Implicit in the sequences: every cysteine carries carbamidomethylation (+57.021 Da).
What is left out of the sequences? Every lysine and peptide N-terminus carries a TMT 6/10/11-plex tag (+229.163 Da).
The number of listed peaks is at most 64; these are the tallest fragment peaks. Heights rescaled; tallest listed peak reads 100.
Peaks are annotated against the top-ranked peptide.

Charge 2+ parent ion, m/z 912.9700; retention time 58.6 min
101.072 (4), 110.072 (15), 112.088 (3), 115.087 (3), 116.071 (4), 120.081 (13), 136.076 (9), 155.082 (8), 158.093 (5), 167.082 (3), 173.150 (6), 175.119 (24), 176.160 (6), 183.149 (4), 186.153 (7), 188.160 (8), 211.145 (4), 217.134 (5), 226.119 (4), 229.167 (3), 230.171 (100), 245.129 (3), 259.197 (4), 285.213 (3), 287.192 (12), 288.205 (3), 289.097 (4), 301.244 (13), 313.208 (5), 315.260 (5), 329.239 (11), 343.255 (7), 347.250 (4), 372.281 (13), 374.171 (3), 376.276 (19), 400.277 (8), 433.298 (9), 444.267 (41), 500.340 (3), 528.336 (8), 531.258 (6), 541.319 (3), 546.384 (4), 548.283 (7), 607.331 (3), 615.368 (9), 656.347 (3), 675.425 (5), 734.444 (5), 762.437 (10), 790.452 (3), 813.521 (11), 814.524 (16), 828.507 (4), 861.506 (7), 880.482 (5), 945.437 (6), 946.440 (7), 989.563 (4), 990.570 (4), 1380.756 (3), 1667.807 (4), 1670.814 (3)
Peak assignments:
  101.072 imm. Q
  112.088 imm. R-17
  120.081 imm. F
  158.093 y1-17
  175.119 y1
  230.171 tag ion
  259.197 a1
  287.192 b1
  372.281 a2
  374.171 PFE internal
  400.277 b2
  500.340 a3
  528.336 b3
  531.258 y4-17
  548.283 y4
  615.368 b4
  734.444 a5
  762.437 b5
  861.506 b6
  989.563 b7
  990.570 b7 iso1
Plausible peptides: {"GLQSFVQCQPFER": "99%"}
PTMs: only the fixed ones | Chemical formula: C78[13C]4H126N21[15N]O23S | Calculated monoisotopic mass: 1823.9191 Da | Backbone bonds with an ion: 9 of 12 | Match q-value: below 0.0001 | Protein match: E3 ubiquitin-protein ligase HUWE1 (Huwe1, Q7TMY8) | Observed mass: 1823.925 Da | Order not shown by the fragments: C8-Q9, P10-E12

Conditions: This one is from Mus musculus. Recorded for this sample: material: skeletal muscle. The sample was digested using trypsin. The peptides were measured on Q Exactive HF.